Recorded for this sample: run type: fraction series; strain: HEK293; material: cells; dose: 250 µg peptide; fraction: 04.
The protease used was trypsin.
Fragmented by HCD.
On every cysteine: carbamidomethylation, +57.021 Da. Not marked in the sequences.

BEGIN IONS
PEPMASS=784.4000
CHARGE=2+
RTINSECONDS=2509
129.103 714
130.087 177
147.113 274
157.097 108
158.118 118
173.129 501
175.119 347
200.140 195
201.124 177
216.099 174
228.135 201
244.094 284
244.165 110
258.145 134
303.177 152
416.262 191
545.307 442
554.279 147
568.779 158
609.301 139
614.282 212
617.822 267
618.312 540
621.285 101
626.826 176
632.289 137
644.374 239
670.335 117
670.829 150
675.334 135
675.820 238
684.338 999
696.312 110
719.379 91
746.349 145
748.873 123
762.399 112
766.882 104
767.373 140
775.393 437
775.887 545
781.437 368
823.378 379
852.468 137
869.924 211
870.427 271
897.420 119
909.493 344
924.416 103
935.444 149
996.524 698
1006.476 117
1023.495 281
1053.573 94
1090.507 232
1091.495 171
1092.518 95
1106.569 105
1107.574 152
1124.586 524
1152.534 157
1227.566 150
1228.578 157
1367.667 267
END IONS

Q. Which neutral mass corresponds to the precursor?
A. 1566.785 Da, obtained as 2 × (m/z − 1.00728).

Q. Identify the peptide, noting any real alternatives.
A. SIN[Deamidated]QQSGAHVELQR
Estimated confidence: 85%
Could also be: none of these (15%)

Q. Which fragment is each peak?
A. y12(2+) 684.34 | y9 996.52 | prec-17(2+) 775.89 | y11-17(2+) 618.31 | y10 1124.59 | a2 173.13 | y4 545.31 | prec-18(2+) 775.39 | y6 781.44 | y1 175.12 | y8 909.49 | int. N[Deamidated]Q 244.09 | b10 1023.50 | y12 1367.67 | y11-18(2+) 617.82 | y5 644.37 | y12-17(2+) 675.82 | y3 416.26 | b2 201.12 | y11(2+) 626.83 | int. QS 216.10 | b11 1152.53 | y2 303.18 | y10-17(2+) 554.28 | y7 852.47 | y12-18(2+) 675.33 | y10-18 1106.57 | b9 924.42

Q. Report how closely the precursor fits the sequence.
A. Theoretical m/z = 784.3948, thus error = +6.6 ppm.

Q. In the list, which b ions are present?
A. b2, b9, b10 and b11.

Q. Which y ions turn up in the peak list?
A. y1, y2, y3, y4, y5, y6, y7, y8, y9, y10, y11 and y12.